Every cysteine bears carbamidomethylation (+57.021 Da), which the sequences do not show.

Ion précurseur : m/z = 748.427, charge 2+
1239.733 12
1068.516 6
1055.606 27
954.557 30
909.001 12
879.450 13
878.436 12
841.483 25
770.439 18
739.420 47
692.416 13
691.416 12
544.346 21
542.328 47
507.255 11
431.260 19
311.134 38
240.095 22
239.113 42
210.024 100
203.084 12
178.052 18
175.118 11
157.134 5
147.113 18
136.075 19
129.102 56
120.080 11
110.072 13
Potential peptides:
  QQALTLALDGPQLK - 99%
PTMs: none; Formula: C66H114N18O21; Calculated mass: 1494.8406 Da; Share of listed intensity explained: 55%; Bond coverage: 7 of 13; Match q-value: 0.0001; Neutral mass: 1494.839 Da; Order taken from the database: A3-L4, L8-D9, G10-L13
Fragment assignments:
y1-H2O 129.102
y1 147.113
b2-H2O 239.113
b2-NH3 240.095
b3-NH3 311.134
y5 542.328
parent-H2O 2+ 739.420
y7 770.439
y8 841.483
y9 954.557
y10 1055.606
y12 1239.733

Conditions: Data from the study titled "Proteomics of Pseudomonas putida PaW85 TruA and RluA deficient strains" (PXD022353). The sample was prepared from Pseudomonas putida KT2440. Experimental condition: strain: PaW85 (KT2440 isogenic); material: whole cells; genotype: wild type; medium: M9 glucose + casamino acids; time: mid-log phase. Cleavage enzyme: trypsin. The measurements were made on LTQ Orbitrap XL.